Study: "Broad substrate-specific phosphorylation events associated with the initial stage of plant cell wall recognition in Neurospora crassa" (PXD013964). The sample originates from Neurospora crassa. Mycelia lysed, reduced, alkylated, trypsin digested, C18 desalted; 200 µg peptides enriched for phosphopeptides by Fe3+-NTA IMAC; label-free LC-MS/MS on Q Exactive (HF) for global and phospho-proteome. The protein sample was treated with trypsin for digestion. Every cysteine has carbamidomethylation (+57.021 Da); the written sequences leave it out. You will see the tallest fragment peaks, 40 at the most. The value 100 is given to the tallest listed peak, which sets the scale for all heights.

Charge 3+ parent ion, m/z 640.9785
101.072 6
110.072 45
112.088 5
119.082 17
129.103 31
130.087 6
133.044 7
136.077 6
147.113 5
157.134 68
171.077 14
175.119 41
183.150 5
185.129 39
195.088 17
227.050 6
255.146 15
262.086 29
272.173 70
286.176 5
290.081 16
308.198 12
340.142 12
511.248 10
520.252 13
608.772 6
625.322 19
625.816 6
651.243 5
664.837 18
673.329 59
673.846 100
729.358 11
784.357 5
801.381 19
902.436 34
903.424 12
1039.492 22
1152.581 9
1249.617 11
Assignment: ALTCEPPLHTQPGSQER
ID confidence: 0.99
Monoisotopic mass: 1919.9160 Da
Error: -1.2 ppm
Cleavages seen: 10 of 16
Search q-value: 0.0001
Neutral mass: 1919.914 Da
Explained peaks: y12 2+ (673.846); a2 (157.134); y6 (673.329); imm H (110.072); y1 (175.119); b2 (185.129); y8 (902.436); internal TC (262.086); y9 (1039.492); y11 2+ (625.322); y7 (801.381); y12-H2O 2+ (664.837); internal CE (290.081); y9 2+ (520.252); internal PPL (308.198); y11 (1249.617); y13-H2O 2+ (729.358); y9-H2O 2+ (511.248); y10 (1152.581); imm C(cam) (133.044); imm Q (101.072); y7-NH3 (784.357); b3 (286.176); imm R-NH3 (112.088)